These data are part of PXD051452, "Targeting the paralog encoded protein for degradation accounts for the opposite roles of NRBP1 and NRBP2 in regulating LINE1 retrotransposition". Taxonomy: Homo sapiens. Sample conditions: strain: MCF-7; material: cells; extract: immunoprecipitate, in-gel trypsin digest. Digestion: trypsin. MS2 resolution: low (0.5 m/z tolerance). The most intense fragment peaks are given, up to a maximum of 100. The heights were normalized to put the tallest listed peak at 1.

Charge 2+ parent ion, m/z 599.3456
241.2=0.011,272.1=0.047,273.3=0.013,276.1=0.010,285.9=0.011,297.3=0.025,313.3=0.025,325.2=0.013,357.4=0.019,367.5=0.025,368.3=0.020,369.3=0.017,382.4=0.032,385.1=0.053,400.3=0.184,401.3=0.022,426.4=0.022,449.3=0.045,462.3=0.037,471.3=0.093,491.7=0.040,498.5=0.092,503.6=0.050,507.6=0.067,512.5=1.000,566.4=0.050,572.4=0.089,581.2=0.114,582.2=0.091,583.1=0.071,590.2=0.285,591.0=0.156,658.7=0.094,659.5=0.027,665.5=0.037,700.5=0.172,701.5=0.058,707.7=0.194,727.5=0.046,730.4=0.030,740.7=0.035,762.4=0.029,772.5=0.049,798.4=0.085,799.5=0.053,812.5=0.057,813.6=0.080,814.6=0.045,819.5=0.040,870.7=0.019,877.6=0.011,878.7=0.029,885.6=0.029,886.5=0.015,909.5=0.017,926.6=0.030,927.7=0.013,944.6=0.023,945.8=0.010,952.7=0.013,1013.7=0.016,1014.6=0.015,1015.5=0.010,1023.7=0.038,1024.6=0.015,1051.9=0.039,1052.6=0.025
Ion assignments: [(272.1, "b3"), (382.4, "y4-H2O"), (385.1, "b4"), (400.3, "y4"), (401.3, "y4 iso1"), (471.3, "y5"), (498.5, "b5"), (512.5, "y10++"), (572.4, "y6"), (590.2, "parent-H2O++"), (700.5, "y7"), (701.5, "y7 iso1"), (727.5, "b7"), (798.4, "b8"), (799.5, "b8 iso1"), (813.6, "y8"), (814.6, "y8 iso1"), (926.6, "y9"), (927.7, "y9 iso1")]
Best candidate: SSPLLQTAPGVK (confidence 0.99)
Chemical formula: C53H92N14O17
Calculated mass: 1196.6765 Da
Precursor error: +0.1 ppm
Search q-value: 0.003
Termini: one end was not made by the enzyme
Order taken from the database: P9-K12